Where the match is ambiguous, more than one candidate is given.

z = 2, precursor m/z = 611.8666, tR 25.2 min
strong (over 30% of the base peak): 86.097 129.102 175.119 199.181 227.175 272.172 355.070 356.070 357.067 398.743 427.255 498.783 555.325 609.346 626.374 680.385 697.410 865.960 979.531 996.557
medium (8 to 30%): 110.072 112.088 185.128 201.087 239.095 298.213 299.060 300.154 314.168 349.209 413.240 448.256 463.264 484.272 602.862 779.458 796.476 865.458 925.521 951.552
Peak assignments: 175.119 y1, 272.172 y2, 626.374 y5, 697.410 y6, 349.209 y6++, 796.476 y7, 398.743 y7++, 925.521 y8, 463.264 y8++, 996.557 y9, 498.783 y9++, 555.325 y10++, 227.175 b2, 298.213 b3, 427.255 b4, 609.346 y5-NH3, 680.385 y6-NH3, 779.458 y7-NH3, 979.531 y9-NH3, 199.181 a2, 602.862 prec-H2O++, 185.128 LA internal, 201.087 AE internal, 300.154 AEV internal, 413.240 LAEV internal, 86.097 immonium L/I, 112.088 immonium R-NH3
Sequence: ILAEVAPTRPR (near certain)
Modifications: none; Calculated monoisotopic mass: 1221.7194 Da; Error: -0.6 ppm; Matched intensity: 69%; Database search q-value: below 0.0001; From protein: Molybdopterin molybdenumtransferase (moaA, Q0RC11); Position in protein: 11-21; Protein's organism: Frankia alni

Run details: The origin of the sample is Frankia alni ACN14a. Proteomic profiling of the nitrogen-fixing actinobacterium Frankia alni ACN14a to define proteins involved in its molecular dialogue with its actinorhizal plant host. The sample: strain: ACN14a. Proteolysis was carried out with trypsin. Mass spectrometer used: Q Exactive.